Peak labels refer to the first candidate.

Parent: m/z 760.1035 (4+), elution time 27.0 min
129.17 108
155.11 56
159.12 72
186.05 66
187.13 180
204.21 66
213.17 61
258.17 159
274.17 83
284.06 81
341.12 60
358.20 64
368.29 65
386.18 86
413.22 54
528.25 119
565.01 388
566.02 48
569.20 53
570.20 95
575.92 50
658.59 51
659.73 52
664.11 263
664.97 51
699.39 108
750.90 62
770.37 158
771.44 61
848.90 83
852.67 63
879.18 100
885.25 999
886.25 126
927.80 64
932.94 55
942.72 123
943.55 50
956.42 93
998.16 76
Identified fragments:
| m/z | ion |
|---|---|
| 187.13 | b2 |
| 258.17 | b3 |
| 770.37 | y8 |
| 942.72 | y18^2+ |
| 699.39 | y7 |
| 570.20 | y6 |
| 956.42 | y9 |
| 386.18 | b5 |
| 358.20 | a5 |
| 750.90 | y14^2+ |
| 771.44 | y8 13C |
Best candidate: GEAGAPGEEDIQGPTKADTEKWAEGGGHSR
Estimated confidence: 0.90
Monoisotopic mass: 3036.3809 Da
Precursor mass error: +1.3 ppm
Share of listed intensity explained: 26%
Cleavages seen: 9 of 29
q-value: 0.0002
Source protein: Secretogranin-1 (CHGB, P05060)
Position in protein: 102-131
Protein's organism: Homo sapiens
Measured neutral mass: 3036.385 Da

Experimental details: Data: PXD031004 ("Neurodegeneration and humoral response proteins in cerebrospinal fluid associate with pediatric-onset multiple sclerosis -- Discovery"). The sample under study is from Homo sapiens. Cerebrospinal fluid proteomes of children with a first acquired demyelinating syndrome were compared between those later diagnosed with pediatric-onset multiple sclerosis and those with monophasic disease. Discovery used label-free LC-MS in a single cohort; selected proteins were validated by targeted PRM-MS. Recorded for this sample: material: cerebrospinal fluid; time: first demyelinating attack. The peptides come from proteins digested with trypsin. Instrument = Orbitrap Fusion. MS2 resolution: low (0.5 m/z tolerance).